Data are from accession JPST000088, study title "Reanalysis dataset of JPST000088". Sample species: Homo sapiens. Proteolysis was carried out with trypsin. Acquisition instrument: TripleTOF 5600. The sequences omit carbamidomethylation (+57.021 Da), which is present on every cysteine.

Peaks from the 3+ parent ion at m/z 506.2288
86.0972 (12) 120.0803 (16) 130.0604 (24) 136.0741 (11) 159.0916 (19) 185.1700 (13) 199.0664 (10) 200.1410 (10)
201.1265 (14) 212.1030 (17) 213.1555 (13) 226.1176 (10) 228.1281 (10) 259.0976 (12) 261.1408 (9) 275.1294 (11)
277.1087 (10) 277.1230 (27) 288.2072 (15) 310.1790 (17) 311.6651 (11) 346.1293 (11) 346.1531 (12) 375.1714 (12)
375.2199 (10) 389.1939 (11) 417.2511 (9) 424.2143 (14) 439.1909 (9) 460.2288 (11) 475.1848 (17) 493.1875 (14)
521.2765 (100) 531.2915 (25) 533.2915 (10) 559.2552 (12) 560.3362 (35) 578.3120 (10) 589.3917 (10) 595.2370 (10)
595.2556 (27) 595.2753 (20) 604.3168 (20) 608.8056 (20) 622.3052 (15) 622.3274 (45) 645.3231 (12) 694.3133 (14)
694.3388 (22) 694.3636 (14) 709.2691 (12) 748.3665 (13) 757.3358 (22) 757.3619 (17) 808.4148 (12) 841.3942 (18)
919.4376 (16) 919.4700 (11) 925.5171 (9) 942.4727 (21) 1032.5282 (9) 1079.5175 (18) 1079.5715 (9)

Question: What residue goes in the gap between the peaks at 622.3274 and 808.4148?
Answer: The distance between the peaks is 186.0874, which fits the residue mass of tryptophan (W), 186.0793.

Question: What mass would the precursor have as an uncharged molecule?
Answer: Using (m/z − 1.00728) × 3, the mass is 1515.665 Da.

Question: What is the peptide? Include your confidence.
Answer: ESFEESWTPNYK (90%)

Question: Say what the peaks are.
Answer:
120.0803  imm. F
136.0741  imm. Y
159.0916  imm. W
261.1408  y4^2
310.1790  y2
311.6651  y5^2
346.1293  int. EES
375.1714  int. SWT
424.2143  y3
475.1848  b4-H2O
493.1875  b4
521.2765  y4
604.3168  y5-H2O
622.3274  y5
694.3133  y11^2
709.2691  b6
808.4148  y6

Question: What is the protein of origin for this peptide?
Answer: Collagen triple helix repeat-containing protein 1 (CTHRC1, Q96CG8), residues 96 to 107.